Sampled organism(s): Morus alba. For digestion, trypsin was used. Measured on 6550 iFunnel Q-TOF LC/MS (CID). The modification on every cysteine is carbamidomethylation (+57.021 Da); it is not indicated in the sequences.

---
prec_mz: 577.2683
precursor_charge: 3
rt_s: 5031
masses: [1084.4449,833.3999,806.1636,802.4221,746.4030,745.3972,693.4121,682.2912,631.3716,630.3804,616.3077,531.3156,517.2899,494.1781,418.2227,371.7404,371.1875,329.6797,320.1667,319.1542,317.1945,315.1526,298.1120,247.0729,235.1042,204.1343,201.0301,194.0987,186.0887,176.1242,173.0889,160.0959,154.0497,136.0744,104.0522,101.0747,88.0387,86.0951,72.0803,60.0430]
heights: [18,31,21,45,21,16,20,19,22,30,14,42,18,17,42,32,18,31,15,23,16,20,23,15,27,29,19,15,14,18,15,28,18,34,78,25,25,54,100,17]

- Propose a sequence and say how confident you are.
  GYWQFDMGDVLVDGK (confident)

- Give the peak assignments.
  72.0803 imm V, 86.0951 imm L/I, 88.0387 imm D, 104.0522 imm M, 136.0744 imm Y, 204.1343 y2, 247.0729 internal DM, 319.1542 y3, 418.2227 y4, 531.3156 y5, 630.3804 y6, 682.2912 b5, 745.3972 y7, 802.4221 y8

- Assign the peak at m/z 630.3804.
  At m/z 630.3804: y6, corresponding to the last 6 residues (VLVDGK), charge 1+.

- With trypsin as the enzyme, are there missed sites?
  No missed sites.

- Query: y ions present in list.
  y2, y3, y4, y5, y6, y7 and y8.

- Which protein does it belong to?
  Aspartic proteinase (L484_008067, W9RRG4, Morus notabilis), residues 267 to 281.